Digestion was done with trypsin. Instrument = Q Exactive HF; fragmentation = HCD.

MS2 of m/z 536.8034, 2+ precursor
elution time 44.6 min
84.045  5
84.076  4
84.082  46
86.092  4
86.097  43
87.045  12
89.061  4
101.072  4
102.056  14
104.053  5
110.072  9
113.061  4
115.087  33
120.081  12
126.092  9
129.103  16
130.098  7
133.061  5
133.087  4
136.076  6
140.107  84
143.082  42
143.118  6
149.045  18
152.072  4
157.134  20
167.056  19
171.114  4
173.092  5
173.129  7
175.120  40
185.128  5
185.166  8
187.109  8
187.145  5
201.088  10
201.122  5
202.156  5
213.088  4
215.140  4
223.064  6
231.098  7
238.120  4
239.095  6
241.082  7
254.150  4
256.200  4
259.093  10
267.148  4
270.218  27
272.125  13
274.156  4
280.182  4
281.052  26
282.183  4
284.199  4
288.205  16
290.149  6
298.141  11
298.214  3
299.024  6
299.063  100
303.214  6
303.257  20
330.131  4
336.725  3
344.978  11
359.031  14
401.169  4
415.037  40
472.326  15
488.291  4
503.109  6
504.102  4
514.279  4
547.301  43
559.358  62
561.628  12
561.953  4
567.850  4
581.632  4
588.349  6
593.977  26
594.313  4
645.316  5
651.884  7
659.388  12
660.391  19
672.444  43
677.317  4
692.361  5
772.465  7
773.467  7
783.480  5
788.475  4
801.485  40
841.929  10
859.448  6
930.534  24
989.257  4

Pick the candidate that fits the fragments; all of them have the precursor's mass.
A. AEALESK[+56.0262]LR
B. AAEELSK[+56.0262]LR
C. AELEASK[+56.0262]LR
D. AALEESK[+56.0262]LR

AAEELSK[+56.0262]LR, listed as B.

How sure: good
What each peak is: 84.045 Imm-E-H2O, 86.097 Imm-L/I, 102.056 Imm-E, 115.087 a2+, 143.082 b2+, 175.120 y1+, 272.125 b3+, 280.182 y4++, 288.205 y2+, 330.131 internal-AEE, 336.725 y5++, 401.169 b4+, 472.326 y3+, 559.358 y4+, 672.444 y5+, 783.480 y6-H2O+, 801.485 y6+, 930.534 y7+